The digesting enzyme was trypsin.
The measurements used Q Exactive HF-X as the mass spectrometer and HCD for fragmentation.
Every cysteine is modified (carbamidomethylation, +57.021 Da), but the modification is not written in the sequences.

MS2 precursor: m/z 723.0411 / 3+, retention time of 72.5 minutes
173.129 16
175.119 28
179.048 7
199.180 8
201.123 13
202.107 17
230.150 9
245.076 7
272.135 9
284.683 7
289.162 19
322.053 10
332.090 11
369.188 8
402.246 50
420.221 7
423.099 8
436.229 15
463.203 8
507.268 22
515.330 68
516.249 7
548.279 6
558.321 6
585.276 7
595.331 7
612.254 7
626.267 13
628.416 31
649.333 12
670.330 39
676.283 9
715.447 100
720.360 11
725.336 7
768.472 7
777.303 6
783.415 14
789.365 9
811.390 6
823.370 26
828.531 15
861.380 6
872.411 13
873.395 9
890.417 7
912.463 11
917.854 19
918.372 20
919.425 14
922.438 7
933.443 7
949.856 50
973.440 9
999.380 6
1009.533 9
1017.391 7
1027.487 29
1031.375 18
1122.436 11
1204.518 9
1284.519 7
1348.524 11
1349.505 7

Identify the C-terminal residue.
Residue: arginine (R).

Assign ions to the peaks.
175.119 y1 | 272.135 y3-NH3 | 289.162 y3 | 436.229 y4 | 507.268 y5 | 558.321 b6 | 670.330 y6 | 783.415 y7 | 912.463 y8 | 1009.533 b11-H2O | 1027.487 y9

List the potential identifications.
KVTTAGPIDGSIDELYAFGGR [99%]